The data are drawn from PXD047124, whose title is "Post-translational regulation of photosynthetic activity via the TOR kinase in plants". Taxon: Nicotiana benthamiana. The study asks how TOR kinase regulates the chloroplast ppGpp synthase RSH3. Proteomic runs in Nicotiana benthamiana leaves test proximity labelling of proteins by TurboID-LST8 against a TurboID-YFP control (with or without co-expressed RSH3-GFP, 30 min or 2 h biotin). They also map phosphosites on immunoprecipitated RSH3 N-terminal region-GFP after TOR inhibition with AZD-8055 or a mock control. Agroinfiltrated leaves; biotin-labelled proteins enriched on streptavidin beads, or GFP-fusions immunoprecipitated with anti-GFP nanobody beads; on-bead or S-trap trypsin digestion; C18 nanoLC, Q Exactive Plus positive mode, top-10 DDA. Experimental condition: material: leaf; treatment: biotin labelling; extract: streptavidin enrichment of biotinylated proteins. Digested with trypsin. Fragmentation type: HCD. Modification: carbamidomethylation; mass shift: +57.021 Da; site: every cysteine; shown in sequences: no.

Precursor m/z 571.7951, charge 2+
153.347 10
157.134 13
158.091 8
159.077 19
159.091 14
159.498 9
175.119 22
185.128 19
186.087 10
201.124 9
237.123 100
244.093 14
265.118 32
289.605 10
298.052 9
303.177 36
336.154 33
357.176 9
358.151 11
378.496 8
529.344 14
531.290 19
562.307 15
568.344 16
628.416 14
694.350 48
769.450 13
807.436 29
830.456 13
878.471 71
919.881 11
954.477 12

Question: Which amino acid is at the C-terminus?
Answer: R, arginine.

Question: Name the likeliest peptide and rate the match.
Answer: TYALYLDQR (confidence 0.99)

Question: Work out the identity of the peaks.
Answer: 157.134: AL-CO internal, 158.091: y1-NH3, 175.119: y1, 185.128: AL internal, 237.123: a2, 244.093: DQ internal, 265.118: b2, 303.177: y2, 336.154: b3, 357.176: LDQ internal, 531.290: y4, 694.350: y5, 807.436: y6, 878.471: y7

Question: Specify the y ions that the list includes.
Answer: y1, y2, y4, y5, y6 and y7.

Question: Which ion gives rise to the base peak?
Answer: The peak at m/z 237.123 is assigned to a2, which represents the first 2 residues (TY), charge 1+, minus CO.